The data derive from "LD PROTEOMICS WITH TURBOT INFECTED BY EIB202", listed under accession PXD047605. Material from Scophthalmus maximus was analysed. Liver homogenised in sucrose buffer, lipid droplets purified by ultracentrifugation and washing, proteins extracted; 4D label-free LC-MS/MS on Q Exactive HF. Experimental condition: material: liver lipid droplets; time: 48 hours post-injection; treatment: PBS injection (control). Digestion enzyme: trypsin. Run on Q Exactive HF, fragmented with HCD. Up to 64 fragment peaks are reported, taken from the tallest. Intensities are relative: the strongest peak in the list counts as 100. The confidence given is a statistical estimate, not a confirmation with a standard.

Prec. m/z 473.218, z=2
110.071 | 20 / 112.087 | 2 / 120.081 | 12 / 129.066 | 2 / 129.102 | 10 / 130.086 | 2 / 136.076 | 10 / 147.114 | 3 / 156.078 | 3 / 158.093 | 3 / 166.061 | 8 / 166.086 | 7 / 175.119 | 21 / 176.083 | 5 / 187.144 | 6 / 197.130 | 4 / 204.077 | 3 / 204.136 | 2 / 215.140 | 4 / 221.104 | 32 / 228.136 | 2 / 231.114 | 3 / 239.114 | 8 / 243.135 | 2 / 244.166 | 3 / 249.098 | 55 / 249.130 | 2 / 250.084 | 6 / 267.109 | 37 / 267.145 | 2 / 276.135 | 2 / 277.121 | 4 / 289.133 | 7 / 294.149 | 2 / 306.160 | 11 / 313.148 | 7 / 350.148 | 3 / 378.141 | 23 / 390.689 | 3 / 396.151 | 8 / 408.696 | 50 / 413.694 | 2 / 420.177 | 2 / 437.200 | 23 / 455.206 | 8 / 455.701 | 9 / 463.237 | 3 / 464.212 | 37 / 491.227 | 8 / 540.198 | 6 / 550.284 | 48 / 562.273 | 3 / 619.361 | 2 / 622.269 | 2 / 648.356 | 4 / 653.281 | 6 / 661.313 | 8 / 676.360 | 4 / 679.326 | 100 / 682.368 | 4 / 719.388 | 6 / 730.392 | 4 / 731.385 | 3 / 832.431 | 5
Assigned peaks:
  110.071 H immonium
  112.087 R-17 immonium
  158.093 y1-17
  175.119 y1
  215.140 internal EL-28
  239.114 a2
  243.135 internal EL
  249.098 b2-18
  267.109 b2
  289.133 y2-17
  306.160 y2
  378.141 b3-18
  396.151 b3
  408.696 y6^2
  420.177 y3-17
  437.200 y3
  464.212 p-18^2
  491.227 b4-18
  550.284 y4
  622.269 b5-18
  661.313 y5-18
  679.326 y5
Peptide: EHELMMR (secure, 99%)
Mods: none
Molecular formula: C38H64N12O12S2
Bond coverage: 6 of 6
Precursor neutral mass: 944.421 Da
Termini: one end was not made by the enzyme
Order not shown by the fragments: none